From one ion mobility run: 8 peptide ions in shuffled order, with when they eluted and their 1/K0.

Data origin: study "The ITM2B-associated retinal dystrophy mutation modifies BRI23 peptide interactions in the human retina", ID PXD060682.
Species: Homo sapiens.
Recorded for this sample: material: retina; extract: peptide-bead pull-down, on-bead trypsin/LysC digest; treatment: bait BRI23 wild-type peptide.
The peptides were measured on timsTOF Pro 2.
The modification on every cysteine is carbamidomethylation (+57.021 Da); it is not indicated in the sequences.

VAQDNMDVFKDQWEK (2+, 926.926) RT 27.8 min; 1/K0 = 1.137
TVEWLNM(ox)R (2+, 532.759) RT 30.6 min; 1/K0 = 0.854
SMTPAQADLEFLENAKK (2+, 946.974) RT 34.0 min; 1/K0 = 1.177
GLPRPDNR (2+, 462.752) RT 7.7 min; 1/K0 = 0.817
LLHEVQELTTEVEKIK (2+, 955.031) RT 34.5 min; 1/K0 = 1.223
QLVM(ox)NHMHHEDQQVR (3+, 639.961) RT 6.4 min; 1/K0 = 0.857
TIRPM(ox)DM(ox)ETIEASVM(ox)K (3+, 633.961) RT 35.0 min; 1/K0 = 0.805
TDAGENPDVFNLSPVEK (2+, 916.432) RT 31.3 min; 1/K0 = 1.100